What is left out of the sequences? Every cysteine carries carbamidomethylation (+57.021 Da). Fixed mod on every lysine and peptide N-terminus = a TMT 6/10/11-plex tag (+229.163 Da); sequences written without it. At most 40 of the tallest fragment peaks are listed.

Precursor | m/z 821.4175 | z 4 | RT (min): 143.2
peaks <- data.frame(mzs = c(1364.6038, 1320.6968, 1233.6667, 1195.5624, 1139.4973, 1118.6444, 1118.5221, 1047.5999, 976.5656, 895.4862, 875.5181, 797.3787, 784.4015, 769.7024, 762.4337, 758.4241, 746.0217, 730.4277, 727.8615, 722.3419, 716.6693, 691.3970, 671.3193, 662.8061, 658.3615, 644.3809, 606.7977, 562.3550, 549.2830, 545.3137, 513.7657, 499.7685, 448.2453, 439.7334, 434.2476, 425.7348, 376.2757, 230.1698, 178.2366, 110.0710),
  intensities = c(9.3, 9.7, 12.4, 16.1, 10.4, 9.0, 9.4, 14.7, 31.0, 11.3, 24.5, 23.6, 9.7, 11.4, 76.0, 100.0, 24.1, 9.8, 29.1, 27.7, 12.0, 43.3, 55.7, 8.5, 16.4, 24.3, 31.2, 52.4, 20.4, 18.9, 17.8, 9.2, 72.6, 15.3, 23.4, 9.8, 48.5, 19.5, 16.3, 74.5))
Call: VDTVNHMADELINSGHSDAATIAEWK - very strong
Molecular formula: C136[13C]8H226N36[15N]2O47S
Calculated monoisotopic mass: 3281.6392 Da
Precursor error: +0.5 ppm
Share of listed intensity explained: 88%
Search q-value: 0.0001
Order taken from the database: V1-T3, N13-H16
Fragment annotation:
- 376.2757: y1
- 562.3550: y2
- 691.3970: y3
- 762.4337: y4
- 875.5181: y5
- 976.5656: y6
- 1047.5999: y7
- 1118.6444: y8
- 1233.6667: y9
- 1320.6968: y10
- 545.3137: b3
- 644.3809: b4
- 758.4241: b5
- 895.4862: b6
- 448.2453: b6++
- 513.7657: b7++
- 549.2830: b8++
- 606.7977: b9++
- 671.3193: b10++
- 727.8615: b11++
- 784.4015: b12++
- 722.3419: b18+++
- 1118.5221: b19++
- 746.0217: b19+++
- 769.7024: b20+++
- 439.7334: b6-NH3++
- 1195.5624: b9-NH3
- 662.8061: b10-NH3++
- 730.4277: a5
- 110.0710: immonium H
- 230.1698: tag ion

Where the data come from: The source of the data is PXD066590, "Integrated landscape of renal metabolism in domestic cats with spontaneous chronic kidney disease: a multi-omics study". The material is from Felis catus. Recorded for this sample: material: kidney medulla. Digestion protease: trypsin. Measurements were performed with Orbitrap Fusion Lumos as the instrument.